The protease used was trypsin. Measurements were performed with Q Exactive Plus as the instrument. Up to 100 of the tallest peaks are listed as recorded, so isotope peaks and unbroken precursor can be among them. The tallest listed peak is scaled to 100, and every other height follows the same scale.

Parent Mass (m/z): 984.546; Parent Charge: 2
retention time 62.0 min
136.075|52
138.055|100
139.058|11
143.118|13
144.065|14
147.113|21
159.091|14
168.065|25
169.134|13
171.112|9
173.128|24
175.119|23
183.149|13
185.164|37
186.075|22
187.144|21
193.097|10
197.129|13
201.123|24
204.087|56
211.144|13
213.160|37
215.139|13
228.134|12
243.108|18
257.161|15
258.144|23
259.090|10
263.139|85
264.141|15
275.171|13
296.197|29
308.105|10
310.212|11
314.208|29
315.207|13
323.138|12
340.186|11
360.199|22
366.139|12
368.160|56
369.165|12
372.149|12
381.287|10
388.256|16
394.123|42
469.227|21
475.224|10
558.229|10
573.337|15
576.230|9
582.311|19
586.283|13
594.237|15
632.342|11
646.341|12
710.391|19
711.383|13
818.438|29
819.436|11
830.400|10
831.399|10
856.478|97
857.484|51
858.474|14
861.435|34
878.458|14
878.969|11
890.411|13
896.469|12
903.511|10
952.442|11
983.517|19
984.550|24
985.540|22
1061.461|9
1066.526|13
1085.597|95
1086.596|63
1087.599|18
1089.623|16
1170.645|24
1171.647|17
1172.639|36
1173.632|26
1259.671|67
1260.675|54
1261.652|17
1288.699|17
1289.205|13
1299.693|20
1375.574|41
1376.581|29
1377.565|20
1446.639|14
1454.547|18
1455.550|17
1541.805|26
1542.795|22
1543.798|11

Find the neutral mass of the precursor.
1967.077 Da = 2 × (m/z − 1.00728).

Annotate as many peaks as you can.
y1 at 147.113, y2 at 275.171, y3 at 388.256, y5 at 646.341, y7 at 856.478, y9 at 1170.645, y10 at 1299.693, y12 at 1541.805, b2 at 213.160, b3 at 314.208, y2-H2O at 257.161, y2-NH3 at 258.144, b3-H2O at 296.197, a2 at 185.164, int. PIE at 340.186, int. NQE at 372.149, int. PIEE at 469.227, int. NQEW at 558.229, int. PIEEL at 582.311, imm(W) at 159.091, y7 13C at 857.484, y9 13C at 1171.647

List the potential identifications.
LVTINQEWKPIEELQK, 99%

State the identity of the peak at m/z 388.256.
The ion observed at m/z 388.256 is y3. It represents the last 3 residues (LQK), charge 1+.